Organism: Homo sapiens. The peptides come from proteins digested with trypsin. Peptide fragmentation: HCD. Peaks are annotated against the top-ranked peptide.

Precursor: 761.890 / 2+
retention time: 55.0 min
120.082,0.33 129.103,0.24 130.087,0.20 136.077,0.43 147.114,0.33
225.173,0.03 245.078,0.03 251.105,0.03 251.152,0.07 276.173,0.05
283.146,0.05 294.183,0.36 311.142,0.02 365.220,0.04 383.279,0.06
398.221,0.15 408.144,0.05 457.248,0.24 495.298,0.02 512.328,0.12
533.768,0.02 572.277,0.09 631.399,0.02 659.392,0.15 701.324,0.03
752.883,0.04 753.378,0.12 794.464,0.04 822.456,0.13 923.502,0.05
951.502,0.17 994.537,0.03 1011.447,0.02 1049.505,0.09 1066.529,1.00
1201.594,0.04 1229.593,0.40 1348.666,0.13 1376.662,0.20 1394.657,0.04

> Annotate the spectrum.
147.11: y1, 294.18: y2, 457.25: y3, 572.28: y4, 701.32: y5, 1011.45: y7, 383.28: b3, 512.33: b4, 659.39: b5, 822.46: b6, 951.50: b7, 1066.53: b8, 533.77: b8(2+), 1229.59: b9, 1376.66: b10, 129.10: y1-H2O, 130.09: y1-NH3, 276.17: y2-H2O, 1348.67: y10-H2O, 495.30: b4-NH3, 1049.51: b8-NH3, 631.40: a5, 794.46: a6, 923.50: a7, 1201.59: a9, 752.88: precursor-H2O(2+), 753.38: precursor-NH3(2+), 245.08: internal ED, 283.15: internal FY-CO, 311.14: internal FY, 408.14: internal YED, 120.08: Imm-F, 136.08: Imm-Y

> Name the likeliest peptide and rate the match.
* RLIEFYEDYFK 0.99

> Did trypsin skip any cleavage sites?
Yes; the enzyme missed 1, after R1.

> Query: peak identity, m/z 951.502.
Peak at m/z 951.502, assigned b7: the first 7 residues (RLIEFYE), charge 1+.

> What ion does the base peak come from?
You are looking at b8 at m/z 1066.529, which corresponds to the first 8 residues (RLIEFYED), charge 1+.

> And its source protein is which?
Thyrotropin-releasing hormone-degrading ectoenzyme (TRHDE, Q9UKU6), residues 420 to 430.